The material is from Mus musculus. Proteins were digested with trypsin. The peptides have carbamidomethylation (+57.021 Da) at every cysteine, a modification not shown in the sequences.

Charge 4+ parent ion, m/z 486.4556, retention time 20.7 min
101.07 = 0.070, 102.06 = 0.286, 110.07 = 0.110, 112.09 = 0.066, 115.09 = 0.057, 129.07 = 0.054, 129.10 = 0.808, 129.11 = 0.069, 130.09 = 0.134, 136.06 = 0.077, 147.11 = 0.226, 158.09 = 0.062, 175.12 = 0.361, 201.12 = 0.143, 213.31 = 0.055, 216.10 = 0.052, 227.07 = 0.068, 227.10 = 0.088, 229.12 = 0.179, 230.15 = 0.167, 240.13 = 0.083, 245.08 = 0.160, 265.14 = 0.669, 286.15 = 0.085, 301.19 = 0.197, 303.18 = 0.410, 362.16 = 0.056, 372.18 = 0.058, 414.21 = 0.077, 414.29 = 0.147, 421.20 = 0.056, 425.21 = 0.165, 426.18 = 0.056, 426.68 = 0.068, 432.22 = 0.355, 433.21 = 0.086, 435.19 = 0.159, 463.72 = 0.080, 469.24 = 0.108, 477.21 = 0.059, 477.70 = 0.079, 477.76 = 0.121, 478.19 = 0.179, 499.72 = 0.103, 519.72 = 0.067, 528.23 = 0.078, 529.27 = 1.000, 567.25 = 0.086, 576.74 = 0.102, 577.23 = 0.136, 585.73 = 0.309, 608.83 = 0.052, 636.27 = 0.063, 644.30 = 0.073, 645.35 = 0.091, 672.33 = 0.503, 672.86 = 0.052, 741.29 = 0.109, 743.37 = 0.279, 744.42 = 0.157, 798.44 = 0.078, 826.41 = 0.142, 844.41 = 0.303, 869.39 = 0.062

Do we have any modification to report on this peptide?
No, nothing to report.

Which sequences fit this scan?
KEGDHSSQEGDEDPEQR
Confidence: near certain, 99%

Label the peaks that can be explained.
101.07 -> imm. Q, 102.06 -> imm. E, 110.07 -> imm. H, 112.09 -> imm. R-NH3, 129.11 -> imm. R, 158.09 -> y1-NH3+, 175.12 -> y1+, 216.10 -> int. SQ, 227.07 -> int. DE-H2O, 227.10 -> int. PE, 230.15 -> a2+, 240.13 -> b2-H2O+, 245.08 -> int. DE, 265.14 -> y4++, 286.15 -> y2-NH3+, 303.18 -> y2+, 362.16 -> b7-H2O++, 414.21 -> y3-H2O+, 426.18 -> b8-H2O++, 426.68 -> b8-NH3++, 432.22 -> y3+, 435.19 -> b8++, 499.72 -> b9++, 519.72 -> b10-NH3++, 528.23 -> b10++, 529.27 -> y4+, 567.25 -> b5+, 576.74 -> b11-H2O++, 577.23 -> b11-NH3++, 585.73 -> b11++, 636.27 -> b6-H2O+, 644.30 -> y5+, 869.39 -> b8+

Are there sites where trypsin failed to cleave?
1 skipped, after K1.

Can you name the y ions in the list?
y1, y2, y3, y4 and y5.

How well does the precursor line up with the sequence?
The deviation from the calculated m/z of 486.4557 is -0.2 ppm.